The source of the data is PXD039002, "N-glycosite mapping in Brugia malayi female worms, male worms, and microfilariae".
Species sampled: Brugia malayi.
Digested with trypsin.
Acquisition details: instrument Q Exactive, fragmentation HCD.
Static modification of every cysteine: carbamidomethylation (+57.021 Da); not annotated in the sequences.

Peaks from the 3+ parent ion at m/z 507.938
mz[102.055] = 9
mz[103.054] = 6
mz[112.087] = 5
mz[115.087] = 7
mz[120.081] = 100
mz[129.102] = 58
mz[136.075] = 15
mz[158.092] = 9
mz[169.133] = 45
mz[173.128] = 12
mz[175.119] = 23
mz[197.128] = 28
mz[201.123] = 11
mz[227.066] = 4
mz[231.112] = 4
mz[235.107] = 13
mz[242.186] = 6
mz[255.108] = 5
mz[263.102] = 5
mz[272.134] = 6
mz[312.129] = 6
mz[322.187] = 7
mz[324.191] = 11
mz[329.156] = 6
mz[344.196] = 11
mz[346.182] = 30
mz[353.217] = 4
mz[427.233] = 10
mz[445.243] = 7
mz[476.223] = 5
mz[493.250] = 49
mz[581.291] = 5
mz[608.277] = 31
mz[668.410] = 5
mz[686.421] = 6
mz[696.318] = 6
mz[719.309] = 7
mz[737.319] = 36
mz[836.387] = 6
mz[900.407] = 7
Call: LKPVFTVEDFGNR
Estimated confidence: secure
Mods: none
Molecular formula: C70H108N18O20
Share of listed intensity explained: 75%
Order not shown by the fragments: L1-K2, P3-T6, G11-N12
Annotation:
imm. F 120.081
y4 493.250
int PV-CO 169.133
y6 737.319
y5 608.277
y3 346.182
int PV 197.128
y1 175.119
int DF-CO 235.107
int TV-CO 173.128
int PVF 344.196
int TV 201.123
imm. E 102.055
y1-NH3 158.092
y6-H2O 719.309
int PVFT 445.243
y2-NH3 272.134
y3-NH3 329.156
b2 242.186
b6 686.421
y7 836.387
imm. R-NH3 112.087
int DF 263.102
b6-H2O 668.410
y4-NH3 476.223